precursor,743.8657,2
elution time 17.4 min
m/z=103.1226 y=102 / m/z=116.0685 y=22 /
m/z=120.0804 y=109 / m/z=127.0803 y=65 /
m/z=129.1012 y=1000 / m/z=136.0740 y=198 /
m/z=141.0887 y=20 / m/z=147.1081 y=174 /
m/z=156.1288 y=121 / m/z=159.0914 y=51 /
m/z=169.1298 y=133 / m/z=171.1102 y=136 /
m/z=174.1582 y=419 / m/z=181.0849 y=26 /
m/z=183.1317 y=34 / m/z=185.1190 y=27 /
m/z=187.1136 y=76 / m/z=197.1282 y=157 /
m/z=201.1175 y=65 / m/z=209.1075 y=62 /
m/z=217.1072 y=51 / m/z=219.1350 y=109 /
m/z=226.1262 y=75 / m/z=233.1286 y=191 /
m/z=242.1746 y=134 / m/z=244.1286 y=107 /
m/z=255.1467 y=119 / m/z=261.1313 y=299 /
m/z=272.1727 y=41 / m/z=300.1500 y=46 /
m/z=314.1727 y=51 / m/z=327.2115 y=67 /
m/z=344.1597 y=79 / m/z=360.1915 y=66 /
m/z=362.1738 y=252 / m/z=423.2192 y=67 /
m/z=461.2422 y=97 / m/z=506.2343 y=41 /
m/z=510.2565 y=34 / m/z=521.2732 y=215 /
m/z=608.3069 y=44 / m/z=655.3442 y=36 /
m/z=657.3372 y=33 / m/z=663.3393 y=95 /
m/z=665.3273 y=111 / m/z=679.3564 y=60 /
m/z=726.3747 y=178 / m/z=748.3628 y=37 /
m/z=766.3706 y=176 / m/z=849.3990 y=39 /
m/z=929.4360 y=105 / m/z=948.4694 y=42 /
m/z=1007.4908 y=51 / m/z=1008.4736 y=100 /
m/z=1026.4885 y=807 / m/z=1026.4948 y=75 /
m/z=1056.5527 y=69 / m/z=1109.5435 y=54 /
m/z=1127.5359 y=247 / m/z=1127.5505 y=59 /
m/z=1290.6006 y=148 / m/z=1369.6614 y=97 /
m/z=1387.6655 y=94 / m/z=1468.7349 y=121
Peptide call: VPYTPYTGSPYNK - secure, 99%
Modifications: none; Chemical formula: C70H99N15O21; Mass error: +1.9 ppm; Share of listed intensity explained: 50%; Bond coverage: 9 of 12; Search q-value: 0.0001; Observed mass: 1485.717 Da; Order taken from the database: P10-K13
Fragment ions:
* 129.1012 = y(1)-H2O
* 1026.4885 = y(9)
* 362.1738 = int PYT
* 1127.5359 = y(10)
* 521.2732 = y(4)
* 136.0740 = imm(Y)
* 766.3706 = y(7)
* 197.1282 = b(2)
* 1290.6006 = y(11)
* 665.3273 = y(6)
* 244.1286 = y(2)-NH3
* 929.4360 = y(8)
* 1008.4736 = y(9)-H2O
* 461.2422 = b(4)
* 1387.6655 = y(12)
* 344.1597 = int PYT-H2O
* 360.1915 = b(3)
* 608.3069 = y(5)
* 748.3628 = y(7)-H2O

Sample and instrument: Proteins were subjected to digestion with trypsin.